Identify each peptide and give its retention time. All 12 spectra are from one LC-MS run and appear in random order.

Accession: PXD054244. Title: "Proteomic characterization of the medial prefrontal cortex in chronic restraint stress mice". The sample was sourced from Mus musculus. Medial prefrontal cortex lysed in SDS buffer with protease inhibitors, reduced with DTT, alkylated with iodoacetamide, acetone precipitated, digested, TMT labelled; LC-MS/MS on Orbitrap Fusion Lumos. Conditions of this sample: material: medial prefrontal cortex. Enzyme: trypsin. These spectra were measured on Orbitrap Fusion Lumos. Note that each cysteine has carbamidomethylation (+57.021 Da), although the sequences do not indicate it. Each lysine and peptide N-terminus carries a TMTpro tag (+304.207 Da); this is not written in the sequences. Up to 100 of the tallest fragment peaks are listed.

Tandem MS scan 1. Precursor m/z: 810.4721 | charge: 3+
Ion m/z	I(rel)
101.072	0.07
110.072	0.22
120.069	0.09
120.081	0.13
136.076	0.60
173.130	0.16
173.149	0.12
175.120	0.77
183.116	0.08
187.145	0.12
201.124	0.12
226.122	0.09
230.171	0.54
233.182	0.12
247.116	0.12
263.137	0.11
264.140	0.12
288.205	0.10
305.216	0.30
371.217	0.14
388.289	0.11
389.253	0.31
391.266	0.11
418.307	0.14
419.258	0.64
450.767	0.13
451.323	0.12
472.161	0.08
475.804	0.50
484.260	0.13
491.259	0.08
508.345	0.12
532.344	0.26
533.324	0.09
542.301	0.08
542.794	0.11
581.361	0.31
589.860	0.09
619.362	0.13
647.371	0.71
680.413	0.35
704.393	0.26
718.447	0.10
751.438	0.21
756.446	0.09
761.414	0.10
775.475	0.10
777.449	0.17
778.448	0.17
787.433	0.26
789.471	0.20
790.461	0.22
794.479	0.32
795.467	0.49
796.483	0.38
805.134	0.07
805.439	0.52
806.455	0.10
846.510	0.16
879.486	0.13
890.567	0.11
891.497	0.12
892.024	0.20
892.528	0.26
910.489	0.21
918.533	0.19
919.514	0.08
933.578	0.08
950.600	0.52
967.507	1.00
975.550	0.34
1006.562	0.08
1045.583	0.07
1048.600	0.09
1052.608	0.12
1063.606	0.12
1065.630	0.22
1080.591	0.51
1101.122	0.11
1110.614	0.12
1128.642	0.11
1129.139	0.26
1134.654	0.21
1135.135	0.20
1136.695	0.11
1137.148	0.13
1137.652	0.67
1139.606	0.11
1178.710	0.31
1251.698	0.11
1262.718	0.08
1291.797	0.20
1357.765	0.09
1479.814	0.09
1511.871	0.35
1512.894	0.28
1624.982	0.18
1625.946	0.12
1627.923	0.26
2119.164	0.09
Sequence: NLDGTLGYLLDKETLR
Confidence: near certain
Assigned peaks: 175.120 -> y1, 288.205 -> y2, 389.253 -> y3, 950.600 -> y5, 475.804 -> y5++, 1065.630 -> y6, 533.324 -> y6++, 1178.710 -> y7, 589.860 -> y7++, 1291.797 -> y8, 1511.871 -> y10, 756.446 -> y10++, 1624.982 -> y11, 892.024 -> y13++, 419.258 -> b1, 532.344 -> b2, 647.371 -> b3, 704.393 -> b4, 805.439 -> b5, 918.533 -> b6, 975.550 -> b7, 1251.698 -> b9, 1479.814 -> b11, 933.578 -> y5-NH3, 1048.600 -> y6-NH3, 787.433 -> b5-H2O, 391.266 -> a1, 777.449 -> a5, 136.076 -> immonium Y, 305.216 -> intact tag, 778.448 -> a5 isotope, 892.528 -> y13++ isotope
tR = 53.3 min

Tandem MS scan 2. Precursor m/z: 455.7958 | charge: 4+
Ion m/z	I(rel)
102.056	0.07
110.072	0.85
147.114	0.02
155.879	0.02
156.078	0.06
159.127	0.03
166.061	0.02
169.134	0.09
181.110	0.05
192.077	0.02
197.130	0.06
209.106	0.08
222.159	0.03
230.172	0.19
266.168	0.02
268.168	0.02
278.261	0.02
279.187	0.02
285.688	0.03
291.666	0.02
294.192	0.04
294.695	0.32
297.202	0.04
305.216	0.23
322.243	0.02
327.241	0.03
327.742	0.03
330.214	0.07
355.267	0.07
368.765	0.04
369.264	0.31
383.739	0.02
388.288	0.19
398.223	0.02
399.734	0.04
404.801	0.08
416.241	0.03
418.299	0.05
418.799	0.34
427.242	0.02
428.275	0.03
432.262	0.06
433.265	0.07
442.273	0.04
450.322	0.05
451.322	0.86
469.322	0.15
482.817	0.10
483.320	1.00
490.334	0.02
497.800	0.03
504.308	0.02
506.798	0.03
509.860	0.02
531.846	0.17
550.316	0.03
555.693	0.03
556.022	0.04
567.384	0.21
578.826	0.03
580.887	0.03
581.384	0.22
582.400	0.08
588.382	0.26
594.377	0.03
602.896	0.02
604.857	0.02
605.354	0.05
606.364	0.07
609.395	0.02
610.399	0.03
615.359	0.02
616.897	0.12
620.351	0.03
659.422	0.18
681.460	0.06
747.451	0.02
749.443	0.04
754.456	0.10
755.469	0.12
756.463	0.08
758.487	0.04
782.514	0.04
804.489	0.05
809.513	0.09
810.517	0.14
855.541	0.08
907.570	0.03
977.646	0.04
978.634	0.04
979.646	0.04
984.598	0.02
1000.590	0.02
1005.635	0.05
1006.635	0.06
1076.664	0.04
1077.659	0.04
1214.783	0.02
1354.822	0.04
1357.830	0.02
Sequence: KVEPVAHK
Confidence: near certain
Assigned peaks: 451.322 -> y1, 588.382 -> y2, 294.695 -> y2++, 659.422 -> y3, 330.214 -> y3++, 758.487 -> y4, 855.541 -> y5, 428.275 -> y5++, 369.264 -> b1++, 418.799 -> b2++, 483.320 -> b3++, 531.846 -> b4++, 581.384 -> b5++, 616.897 -> b6++, 1214.783 -> b6-H2O, 169.134 -> int. PV-CO, 181.110 -> int. AH-CO, 197.130 -> int. PV, 209.106 -> int. AH, 268.168 -> int. PVA, 102.056 -> immonium E, 110.072 -> immonium H, 305.216 -> intact tag
tR = 21.9 min

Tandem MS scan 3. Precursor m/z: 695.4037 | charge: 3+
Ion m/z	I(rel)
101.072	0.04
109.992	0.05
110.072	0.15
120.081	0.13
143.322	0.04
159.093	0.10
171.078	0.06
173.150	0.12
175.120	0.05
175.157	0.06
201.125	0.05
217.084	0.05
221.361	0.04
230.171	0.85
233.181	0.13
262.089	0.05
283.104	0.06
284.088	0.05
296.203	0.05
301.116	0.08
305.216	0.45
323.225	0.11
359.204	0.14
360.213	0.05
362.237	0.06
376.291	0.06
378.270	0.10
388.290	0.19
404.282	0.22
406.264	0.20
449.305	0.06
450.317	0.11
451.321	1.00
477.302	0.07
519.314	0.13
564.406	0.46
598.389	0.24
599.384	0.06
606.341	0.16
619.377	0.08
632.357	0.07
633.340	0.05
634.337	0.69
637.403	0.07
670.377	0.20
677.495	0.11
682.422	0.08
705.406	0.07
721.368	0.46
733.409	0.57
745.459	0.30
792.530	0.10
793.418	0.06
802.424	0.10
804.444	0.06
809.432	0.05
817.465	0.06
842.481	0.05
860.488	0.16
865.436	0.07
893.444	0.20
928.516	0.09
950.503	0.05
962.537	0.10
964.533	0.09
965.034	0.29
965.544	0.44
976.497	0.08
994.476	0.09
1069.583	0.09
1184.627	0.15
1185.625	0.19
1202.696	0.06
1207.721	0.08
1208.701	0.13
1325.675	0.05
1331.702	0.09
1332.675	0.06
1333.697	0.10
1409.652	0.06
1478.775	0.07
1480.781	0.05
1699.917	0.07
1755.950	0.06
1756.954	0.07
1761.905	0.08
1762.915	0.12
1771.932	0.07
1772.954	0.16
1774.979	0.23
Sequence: TAEDAKDFFK
Confidence: near certain
Assigned peaks: 451.321 -> y1, 598.389 -> y2, 745.459 -> y3, 860.488 -> y4, 682.422 -> y6++, 804.444 -> y8++, 406.264 -> b1, 477.302 -> b2, 606.341 -> b3, 721.368 -> b4, 670.377 -> b7++, 842.481 -> y4-H2O, 378.270 -> a1, 449.305 -> a2, 619.377 -> int. DAK, 120.081 -> immonium F, 305.216 -> intact tag
tR = 39.2 min

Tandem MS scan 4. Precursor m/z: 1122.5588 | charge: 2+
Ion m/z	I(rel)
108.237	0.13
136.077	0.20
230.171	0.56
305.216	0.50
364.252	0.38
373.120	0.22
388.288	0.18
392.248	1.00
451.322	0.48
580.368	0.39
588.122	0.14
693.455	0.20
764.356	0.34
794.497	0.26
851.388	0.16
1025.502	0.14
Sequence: SPCDSGYSYETIEK
Confidence: near certain
Assigned peaks: 451.322 -> y1, 580.368 -> y2, 693.455 -> y3, 794.497 -> y4, 392.248 -> b1, 764.356 -> b4, 851.388 -> b5, 364.252 -> a1, 373.120 -> int. PCD, 136.077 -> immonium Y, 305.216 -> intact tag
tR = 34.8 min

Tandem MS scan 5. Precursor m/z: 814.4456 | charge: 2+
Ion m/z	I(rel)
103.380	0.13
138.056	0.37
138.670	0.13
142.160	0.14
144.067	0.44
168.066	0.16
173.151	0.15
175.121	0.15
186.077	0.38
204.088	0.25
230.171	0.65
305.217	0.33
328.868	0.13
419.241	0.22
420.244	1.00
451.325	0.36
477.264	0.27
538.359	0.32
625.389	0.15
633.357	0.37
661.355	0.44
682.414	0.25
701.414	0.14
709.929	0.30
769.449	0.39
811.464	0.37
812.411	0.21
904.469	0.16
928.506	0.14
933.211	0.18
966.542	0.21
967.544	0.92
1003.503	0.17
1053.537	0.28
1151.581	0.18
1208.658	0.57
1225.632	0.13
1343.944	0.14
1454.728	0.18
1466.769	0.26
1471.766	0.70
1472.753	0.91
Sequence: DGPSPTSGSSK
Confidence: near certain
Assigned peaks: 451.325 -> y1, 538.359 -> y2, 625.389 -> y3, 682.414 -> y4, 769.449 -> y5, 967.544 -> y7, 1208.658 -> y10, 420.244 -> b1, 477.264 -> b2, 661.355 -> b4, 1003.503 -> b8, 633.357 -> a4, 305.217 -> intact tag
tR = 21.4 min

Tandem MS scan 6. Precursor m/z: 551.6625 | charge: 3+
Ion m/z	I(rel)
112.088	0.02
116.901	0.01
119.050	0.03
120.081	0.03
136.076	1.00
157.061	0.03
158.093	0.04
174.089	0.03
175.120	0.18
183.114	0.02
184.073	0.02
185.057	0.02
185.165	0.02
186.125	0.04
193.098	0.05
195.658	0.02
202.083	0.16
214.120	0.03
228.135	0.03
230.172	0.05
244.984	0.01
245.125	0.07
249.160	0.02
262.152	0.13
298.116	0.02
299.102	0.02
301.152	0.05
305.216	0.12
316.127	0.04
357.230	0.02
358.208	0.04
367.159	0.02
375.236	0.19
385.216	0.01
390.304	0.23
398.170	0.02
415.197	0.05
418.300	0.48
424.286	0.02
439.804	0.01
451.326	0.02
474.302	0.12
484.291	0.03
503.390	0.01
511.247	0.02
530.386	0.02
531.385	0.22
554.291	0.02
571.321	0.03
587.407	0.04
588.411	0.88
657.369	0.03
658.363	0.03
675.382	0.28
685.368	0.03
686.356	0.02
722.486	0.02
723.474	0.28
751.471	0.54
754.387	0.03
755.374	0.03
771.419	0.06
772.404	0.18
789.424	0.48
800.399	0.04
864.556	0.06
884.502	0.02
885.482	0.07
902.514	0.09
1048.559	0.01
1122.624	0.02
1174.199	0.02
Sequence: ILGYLNSNVLSR
Confidence: near certain
Assigned peaks: 175.120 -> y1, 262.152 -> y2, 375.236 -> y3, 474.302 -> y4, 675.382 -> y6, 789.424 -> y7, 902.514 -> y8, 418.300 -> b1, 531.385 -> b2, 588.411 -> b3, 751.471 -> b4, 864.556 -> b5, 158.093 -> y1-NH3, 245.125 -> y2-NH3, 357.230 -> y3-H2O, 358.208 -> y3-NH3, 571.321 -> y5-NH3, 657.369 -> y6-H2O, 771.419 -> y7-H2O, 772.404 -> y7-NH3, 884.502 -> y8-H2O, 885.482 -> y8-NH3, 390.304 -> a1, 503.390 -> a2, 723.474 -> a4, 174.089 -> int. NS-CO, 184.073 -> int. NS-H2O, 186.125 -> int. NV-CO, 202.083 -> int. NS, 214.120 -> int. NV, 228.135 -> int. LN, 298.116 -> int. NSN-H2O, 301.152 -> int. SNV, 316.127 -> int. NSN, 415.197 -> int. NSNV, 112.088 -> immonium R-NH3, 136.076 -> immonium Y, 305.216 -> intact tag
tR = 53.0 min

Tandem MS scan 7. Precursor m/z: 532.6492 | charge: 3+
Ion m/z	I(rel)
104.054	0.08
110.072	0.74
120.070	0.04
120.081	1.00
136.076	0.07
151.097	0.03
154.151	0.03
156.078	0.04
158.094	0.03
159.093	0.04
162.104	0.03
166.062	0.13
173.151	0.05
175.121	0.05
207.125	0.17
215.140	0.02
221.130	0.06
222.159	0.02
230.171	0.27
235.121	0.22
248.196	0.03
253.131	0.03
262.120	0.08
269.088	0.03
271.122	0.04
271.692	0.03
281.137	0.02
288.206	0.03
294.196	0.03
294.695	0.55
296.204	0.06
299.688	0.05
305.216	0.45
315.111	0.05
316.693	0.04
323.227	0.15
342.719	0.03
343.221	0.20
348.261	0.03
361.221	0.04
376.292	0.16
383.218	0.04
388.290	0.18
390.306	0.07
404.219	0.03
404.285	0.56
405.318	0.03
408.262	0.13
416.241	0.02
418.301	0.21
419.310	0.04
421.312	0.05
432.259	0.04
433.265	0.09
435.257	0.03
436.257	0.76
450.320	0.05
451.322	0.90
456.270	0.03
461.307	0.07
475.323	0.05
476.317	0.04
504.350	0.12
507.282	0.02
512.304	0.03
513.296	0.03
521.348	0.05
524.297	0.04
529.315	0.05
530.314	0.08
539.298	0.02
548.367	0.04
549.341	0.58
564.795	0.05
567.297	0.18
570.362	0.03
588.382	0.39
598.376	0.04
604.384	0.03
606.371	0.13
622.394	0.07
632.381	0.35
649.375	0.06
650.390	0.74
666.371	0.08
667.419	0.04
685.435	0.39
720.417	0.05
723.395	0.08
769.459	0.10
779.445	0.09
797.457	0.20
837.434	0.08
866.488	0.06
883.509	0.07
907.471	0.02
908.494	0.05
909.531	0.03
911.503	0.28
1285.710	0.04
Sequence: MLTFNPHK
Confidence: near certain
Assigned peaks: 451.322 -> y1, 588.382 -> y2, 294.695 -> y2++, 685.435 -> y3, 343.221 -> y3++, 524.297 -> y6++, 436.257 -> b1, 549.341 -> b2, 650.390 -> b3, 797.457 -> b4, 911.503 -> b5, 667.419 -> y3-H2O, 632.381 -> b3-H2O, 779.445 -> b4-H2O, 564.795 -> b7-NH3++, 408.262 -> a1, 521.348 -> a2, 622.394 -> a3, 769.459 -> a4, 883.509 -> a5, 207.125 -> int. PH-CO, 215.140 -> int. LT, 235.121 -> int. PH, 262.120 -> int. FN, 104.054 -> immonium M, 110.072 -> immonium H, 120.081 -> immonium F, 305.216 -> intact tag
tR = 35.3 min

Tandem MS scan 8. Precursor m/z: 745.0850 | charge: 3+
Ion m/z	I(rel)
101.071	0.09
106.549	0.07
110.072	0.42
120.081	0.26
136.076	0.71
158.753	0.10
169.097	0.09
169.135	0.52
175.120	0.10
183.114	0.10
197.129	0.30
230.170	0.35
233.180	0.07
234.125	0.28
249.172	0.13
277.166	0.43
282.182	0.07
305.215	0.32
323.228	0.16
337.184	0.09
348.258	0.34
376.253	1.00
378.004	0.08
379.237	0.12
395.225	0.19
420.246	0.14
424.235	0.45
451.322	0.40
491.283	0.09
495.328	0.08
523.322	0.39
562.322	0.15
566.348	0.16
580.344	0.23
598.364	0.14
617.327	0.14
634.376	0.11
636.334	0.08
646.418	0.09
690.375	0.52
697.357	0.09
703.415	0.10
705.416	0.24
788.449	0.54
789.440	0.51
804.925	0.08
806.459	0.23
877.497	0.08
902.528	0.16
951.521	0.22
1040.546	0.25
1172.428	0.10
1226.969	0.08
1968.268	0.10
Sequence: DAAQVILSAIDEHDK
Confidence: near certain
Assigned peaks: 451.322 -> y1, 566.348 -> y2, 703.415 -> y3, 420.246 -> b1, 491.283 -> b2, 562.322 -> b3, 690.375 -> b4, 789.440 -> b5, 902.528 -> b6, 101.071 -> immonium Q, 110.072 -> immonium H, 305.215 -> intact tag
tR = 51.7 min

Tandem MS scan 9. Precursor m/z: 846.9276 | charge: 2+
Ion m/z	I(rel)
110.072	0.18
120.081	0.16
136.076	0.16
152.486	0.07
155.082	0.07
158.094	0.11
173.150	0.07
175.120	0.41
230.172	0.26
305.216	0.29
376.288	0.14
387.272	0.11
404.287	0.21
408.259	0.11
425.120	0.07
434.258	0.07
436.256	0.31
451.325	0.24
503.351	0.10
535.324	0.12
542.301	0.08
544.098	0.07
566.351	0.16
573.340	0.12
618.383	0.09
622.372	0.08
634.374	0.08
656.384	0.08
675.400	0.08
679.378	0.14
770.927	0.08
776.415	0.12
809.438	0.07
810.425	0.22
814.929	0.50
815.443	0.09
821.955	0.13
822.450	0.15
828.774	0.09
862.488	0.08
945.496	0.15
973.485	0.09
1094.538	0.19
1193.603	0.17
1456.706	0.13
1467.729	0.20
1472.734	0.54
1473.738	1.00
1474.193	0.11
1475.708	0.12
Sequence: MVSGMYM[+15.9949]GELVR
Confidence: near certain
Assigned peaks: 175.120 -> y1, 387.272 -> y3, 573.340 -> y5, 436.256 -> b1, 535.324 -> b2, 679.378 -> b4, 810.425 -> b5, 973.485 -> b6, 158.094 -> y1-NH3, 1094.538 -> y10-CH4SO, 1193.603 -> y11-CH4SO, 408.259 -> a1, 814.929 -> precursor-CH4SO++, 136.076 -> immonium Y, 305.216 -> intact tag
tR = 39.2 min

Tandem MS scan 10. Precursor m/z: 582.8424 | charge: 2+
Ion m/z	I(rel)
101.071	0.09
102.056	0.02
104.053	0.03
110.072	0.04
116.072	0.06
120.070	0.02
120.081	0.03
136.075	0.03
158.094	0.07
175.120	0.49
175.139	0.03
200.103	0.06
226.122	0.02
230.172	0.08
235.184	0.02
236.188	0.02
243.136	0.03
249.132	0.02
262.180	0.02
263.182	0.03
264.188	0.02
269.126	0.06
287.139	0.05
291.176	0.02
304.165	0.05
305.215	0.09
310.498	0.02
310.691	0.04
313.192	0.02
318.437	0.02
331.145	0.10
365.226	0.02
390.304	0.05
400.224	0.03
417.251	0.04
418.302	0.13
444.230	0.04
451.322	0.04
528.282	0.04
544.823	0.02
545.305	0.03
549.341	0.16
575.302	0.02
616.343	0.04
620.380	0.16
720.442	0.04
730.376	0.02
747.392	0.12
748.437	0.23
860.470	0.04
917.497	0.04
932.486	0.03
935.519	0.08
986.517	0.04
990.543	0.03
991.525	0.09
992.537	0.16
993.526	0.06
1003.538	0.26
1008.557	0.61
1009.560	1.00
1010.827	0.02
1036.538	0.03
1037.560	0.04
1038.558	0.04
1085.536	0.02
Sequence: IMAQIER
Confidence: near certain
Assigned peaks: 175.120 -> y1, 304.165 -> y2, 417.251 -> y3, 545.305 -> y4, 616.343 -> y5, 747.392 -> y6, 418.302 -> b1, 549.341 -> b2, 620.380 -> b3, 748.437 -> b4, 158.094 -> y1-NH3, 287.139 -> y2-NH3, 400.224 -> y3-NH3, 528.282 -> y4-NH3, 390.304 -> a1, 720.442 -> a4, 331.145 -> int. MAQ, 444.230 -> int. MAQI, 101.071 -> immonium Q, 102.056 -> immonium E, 104.053 -> immonium M, 305.215 -> intact tag
tR = 35.2 min

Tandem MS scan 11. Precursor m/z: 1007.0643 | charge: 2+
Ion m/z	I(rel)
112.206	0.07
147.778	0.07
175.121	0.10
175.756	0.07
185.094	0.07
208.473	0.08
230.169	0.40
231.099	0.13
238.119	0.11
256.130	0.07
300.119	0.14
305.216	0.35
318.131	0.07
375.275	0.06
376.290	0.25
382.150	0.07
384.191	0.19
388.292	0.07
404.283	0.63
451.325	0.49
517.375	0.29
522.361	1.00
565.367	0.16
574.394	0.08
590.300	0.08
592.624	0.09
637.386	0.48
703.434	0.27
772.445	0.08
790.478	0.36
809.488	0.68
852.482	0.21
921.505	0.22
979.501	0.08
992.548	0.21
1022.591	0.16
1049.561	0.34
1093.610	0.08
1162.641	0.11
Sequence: VLGESMAGISQNAK
Confidence: very likely
Assigned peaks: 451.325 -> y1, 522.361 -> y2, 404.283 -> b1, 517.375 -> b2, 574.394 -> b3, 703.434 -> b4, 790.478 -> b5, 921.505 -> b6, 992.548 -> b7, 1049.561 -> b8, 1162.641 -> b9, 772.445 -> b5-H2O, 376.290 -> a1, 305.216 -> intact tag
tR = 41.0 min

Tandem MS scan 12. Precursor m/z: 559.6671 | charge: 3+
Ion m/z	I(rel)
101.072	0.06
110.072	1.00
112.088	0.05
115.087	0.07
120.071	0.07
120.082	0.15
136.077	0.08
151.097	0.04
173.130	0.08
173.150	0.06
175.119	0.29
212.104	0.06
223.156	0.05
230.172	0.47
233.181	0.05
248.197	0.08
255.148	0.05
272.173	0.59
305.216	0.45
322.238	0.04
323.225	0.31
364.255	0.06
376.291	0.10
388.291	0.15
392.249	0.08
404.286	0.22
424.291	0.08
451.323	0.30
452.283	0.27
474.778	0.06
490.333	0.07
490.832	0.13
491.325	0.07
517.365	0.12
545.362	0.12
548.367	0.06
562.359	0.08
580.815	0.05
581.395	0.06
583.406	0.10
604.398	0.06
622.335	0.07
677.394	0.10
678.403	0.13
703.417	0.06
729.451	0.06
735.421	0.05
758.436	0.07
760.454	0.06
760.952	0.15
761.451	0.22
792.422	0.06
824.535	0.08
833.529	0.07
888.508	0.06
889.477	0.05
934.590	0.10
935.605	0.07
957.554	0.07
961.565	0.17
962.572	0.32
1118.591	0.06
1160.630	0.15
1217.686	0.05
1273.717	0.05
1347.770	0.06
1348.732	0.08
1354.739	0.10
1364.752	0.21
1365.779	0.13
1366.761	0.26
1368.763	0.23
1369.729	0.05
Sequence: VLPDDKEPR
Confidence: near certain
Assigned peaks: 175.119 -> y1, 272.173 -> y2, 833.529 -> y4, 474.778 -> y5++, 1160.630 -> y7, 580.815 -> y7++, 1273.717 -> y8, 404.286 -> b1, 517.365 -> b2, 729.451 -> b4, 703.417 -> b7++, 255.148 -> y2-NH3, 376.291 -> a1, 112.088 -> immonium R-NH3, 305.216 -> intact tag
tR = 27.2 min